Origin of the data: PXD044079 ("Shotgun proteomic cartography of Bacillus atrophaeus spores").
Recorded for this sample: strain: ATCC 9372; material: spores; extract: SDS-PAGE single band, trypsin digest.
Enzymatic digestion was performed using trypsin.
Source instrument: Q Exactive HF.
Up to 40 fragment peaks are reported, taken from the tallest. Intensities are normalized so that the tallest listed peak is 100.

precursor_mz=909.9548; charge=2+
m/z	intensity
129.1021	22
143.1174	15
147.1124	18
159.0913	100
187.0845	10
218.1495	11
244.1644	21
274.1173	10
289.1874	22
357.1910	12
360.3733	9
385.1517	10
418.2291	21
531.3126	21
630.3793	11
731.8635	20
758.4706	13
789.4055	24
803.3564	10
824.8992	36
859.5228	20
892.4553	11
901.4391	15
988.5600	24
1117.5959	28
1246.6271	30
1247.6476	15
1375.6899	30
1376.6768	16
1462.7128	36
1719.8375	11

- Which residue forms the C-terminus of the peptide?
  Lysine, i.e. K.

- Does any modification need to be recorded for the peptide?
  No modification to report.

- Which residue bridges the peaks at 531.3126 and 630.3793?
  The gap equals 99.0667 and corresponds to valine (V), which has a residue mass of 99.0684.

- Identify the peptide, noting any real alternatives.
  GLWSEEEETKVIEAAK 90%

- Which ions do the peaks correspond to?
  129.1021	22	y_1-H2O
143.1174	15	a_2
147.1124	18	y_1
159.0913	100	immonium W
187.0845	10	unassigned
218.1495	11	y_2
244.1644	21	unassigned
274.1173	10	int. WS
289.1874	22	y_3
357.1910	12	b_3
360.3733	9	unassigned
385.1517	10	unassigned
418.2291	21	y_4
531.3126	21	y_5
630.3793	11	y_6
731.8635	20	y_13++
758.4706	13	y_7
789.4055	24	unassigned
803.3564	10	unassigned
824.8992	36	y_14++
859.5228	20	y_8
892.4553	11	unassigned
901.4391	15	precursor-NH3++
988.5600	24	y_9
1117.5959	28	y_10
1246.6271	30	unassigned
1247.6476	15	unassigned
1375.6899	30	y_12
1376.6768	16	unassigned
1462.7128	36	y_13
1719.8375	11	unassigned

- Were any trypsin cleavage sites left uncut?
  1, located after K10.

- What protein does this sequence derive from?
  Pyruvate dehydrogenase E1 component subunit alpha (BATR1942_05060, A0ABN3Z841), residues 310 to 325.